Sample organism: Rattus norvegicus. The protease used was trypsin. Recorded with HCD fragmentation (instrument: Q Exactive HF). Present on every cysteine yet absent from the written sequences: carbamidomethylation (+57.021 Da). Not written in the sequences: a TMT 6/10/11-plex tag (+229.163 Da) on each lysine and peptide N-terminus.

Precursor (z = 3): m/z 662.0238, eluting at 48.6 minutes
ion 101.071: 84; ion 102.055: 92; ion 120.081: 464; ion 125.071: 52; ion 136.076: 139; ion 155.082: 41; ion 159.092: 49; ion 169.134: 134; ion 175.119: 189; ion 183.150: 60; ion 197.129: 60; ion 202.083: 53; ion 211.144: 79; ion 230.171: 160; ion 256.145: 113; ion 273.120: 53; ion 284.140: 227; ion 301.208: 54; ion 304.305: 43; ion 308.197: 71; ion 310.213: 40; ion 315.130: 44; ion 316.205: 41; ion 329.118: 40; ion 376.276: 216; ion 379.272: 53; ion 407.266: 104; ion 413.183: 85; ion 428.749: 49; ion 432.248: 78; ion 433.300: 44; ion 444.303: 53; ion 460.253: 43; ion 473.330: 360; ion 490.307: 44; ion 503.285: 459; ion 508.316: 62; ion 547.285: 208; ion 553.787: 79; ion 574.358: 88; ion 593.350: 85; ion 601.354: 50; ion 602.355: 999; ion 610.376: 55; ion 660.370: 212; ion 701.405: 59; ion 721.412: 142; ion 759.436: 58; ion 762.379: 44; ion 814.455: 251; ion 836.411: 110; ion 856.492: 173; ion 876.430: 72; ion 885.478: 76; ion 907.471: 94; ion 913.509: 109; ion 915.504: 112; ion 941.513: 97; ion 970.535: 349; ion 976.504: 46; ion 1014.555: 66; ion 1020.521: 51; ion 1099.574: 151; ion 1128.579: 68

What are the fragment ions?
imm(E) at 102.055; int(GP) at 155.082; imm(W) at 159.092; int(VP-CO) at 169.134; y1 at 175.119; int(VP) at 197.129; intact tag at 230.171; int(PW-CO) at 256.145; y2-NH3 at 273.120; int(PW) at 284.140; b1 at 301.208; int(PVL) at 310.213; int(PWE) at 413.183; y8^2 at 428.749; b2 at 432.248; y4 at 460.253; b3 at 503.285; y5 at 547.285; a4 at 574.358; b4 at 602.355; y6 at 660.370; y7 at 759.436; y8 at 856.492; b6 at 885.478; y9 at 913.509; y10 at 970.535; y11 at 1099.574; b9 at 1128.579

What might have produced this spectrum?
AMAVPWEGGPVLSAVDR
Confidence: 0.99
Could also be: none

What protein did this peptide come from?
WASH complex subunit 2 (Washc2, Q80X08), residues 1085 to 1101; the same sequence is also encoded elsewhere (other genes: 2).

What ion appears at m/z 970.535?
m/z 970.535 is labelled y10, which refers to the last 10 residues (GGPVLSAVDR), charge 1+.